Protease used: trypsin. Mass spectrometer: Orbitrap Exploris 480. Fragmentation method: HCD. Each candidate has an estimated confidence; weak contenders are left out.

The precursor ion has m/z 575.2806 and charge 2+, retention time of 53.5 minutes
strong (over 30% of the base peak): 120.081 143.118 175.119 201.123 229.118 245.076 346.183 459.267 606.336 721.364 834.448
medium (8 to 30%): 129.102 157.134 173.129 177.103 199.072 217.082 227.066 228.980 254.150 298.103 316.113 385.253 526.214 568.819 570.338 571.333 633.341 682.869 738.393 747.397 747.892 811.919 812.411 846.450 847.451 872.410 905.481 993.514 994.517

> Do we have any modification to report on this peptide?
The answer is no.

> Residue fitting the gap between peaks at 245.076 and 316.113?
They sit 71.037 apart, and that matches alanine (A) (residue mass 71.037).

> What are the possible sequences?
1. EDALDFIGNR - 99%

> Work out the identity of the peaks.
Imm-F (120.081), y1 (175.119), int. LD-CO (201.123), a2 (217.082), b2-H2O (227.066), int. LD (229.118), b2 (245.076), b3-H2O (298.103), b3 (316.113), y3 (346.183), y4 (459.267), b5-H2O (526.214), y5 (606.336), y6 (721.364), y7 (834.448), y8 (905.481)

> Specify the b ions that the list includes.
b2 and b3.

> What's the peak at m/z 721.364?
The identity of the m/z 721.364 peak is y6: the last 6 residues (DFIGNR), charge 1+.